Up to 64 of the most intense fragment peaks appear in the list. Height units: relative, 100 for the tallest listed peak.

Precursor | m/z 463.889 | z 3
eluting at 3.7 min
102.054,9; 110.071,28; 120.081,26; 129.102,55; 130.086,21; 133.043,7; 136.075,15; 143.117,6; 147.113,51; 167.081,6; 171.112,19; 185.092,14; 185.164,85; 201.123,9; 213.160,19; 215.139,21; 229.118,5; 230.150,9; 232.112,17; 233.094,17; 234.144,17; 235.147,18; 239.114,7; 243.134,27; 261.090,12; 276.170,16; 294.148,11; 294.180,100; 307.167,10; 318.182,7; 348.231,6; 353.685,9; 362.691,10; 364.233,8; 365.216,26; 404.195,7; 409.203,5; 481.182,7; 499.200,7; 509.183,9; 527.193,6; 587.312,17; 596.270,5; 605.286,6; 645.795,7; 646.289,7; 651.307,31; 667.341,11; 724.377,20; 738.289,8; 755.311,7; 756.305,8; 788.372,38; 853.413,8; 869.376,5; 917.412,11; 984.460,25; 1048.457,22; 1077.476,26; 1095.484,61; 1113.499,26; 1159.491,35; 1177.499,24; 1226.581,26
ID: VLEMEHTQQM[+15.9949]K (prob. 99%)
Modified residues: oxidation on M10
Chemical formula: C57H96N16O20S2
Calculated mass: 1388.6428 Da
Share of listed intensity explained: 50%
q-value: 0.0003
Neutral mass: 1388.645 Da
Order taken from the database: T7-Q9
Fragment assignments:
E immonium	102.054
H immonium	110.071
y1-H2O	129.102
y1-NH3	130.086
y1	147.113
a2	185.164
b2	213.160
y2-CH4SO	230.150
y2	294.148
y3-H2O	404.195
MEHT internal	499.200
EMEH internal	527.193
y5-CH4SO	587.312
y10^2+	645.795
y5	651.307
y6-CH4SO	724.377
y6	788.372
y7-CH4SO	853.413
y7	917.412
y8-CH4SO	984.460
y8	1048.457
y9-CH4SO	1113.499
y9-H2O	1159.491
y9	1177.499
y10-CH4SO	1226.581

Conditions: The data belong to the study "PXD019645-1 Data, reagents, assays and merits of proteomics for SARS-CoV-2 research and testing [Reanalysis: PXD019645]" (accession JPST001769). Proteolytic enzyme: trypsin. MS instrument: Orbitrap Fusion Lumos.